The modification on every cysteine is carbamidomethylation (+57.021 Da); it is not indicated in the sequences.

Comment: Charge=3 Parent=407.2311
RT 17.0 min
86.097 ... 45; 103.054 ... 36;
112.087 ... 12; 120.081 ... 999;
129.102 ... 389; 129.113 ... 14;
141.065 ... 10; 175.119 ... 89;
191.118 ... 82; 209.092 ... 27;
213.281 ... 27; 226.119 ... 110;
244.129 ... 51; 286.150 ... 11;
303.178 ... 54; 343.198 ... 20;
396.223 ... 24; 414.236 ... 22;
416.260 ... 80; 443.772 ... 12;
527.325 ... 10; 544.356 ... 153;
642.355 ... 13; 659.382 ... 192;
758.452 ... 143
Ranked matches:
- FADKVDKLQR: 99%
Modifications: none | Formula: C54H90N16O16 | Precursor error: -0.5 ppm | Matched intensity: 76% | Bond coverage: 7 of 9 | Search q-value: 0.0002 | Measured neutral mass: 1218.671 Da
Fragment annotation: 120.081 immonium F | 659.382 y5 | 544.356 y4 | 758.452 y6 | 175.119 y1 | 191.118 a2 | 416.260 y3 | 303.178 y2 | 244.129 internal-DK | 86.097 immonium L/I | 414.236 internal-ADKV | 343.198 internal-DKV | 129.113 immonium R | 642.355 y5-NH3 | 112.087 immonium R-NH3 | 443.772 y7²⁺ | 286.150 y2-NH3 | 527.325 y4-NH3

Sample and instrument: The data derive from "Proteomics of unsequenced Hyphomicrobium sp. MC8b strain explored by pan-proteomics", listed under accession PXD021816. The biological material was derived from Hyphomicrobium sp. MC8b. Enzyme: trypsin. The instrument in this experiment was Q Exactive HF.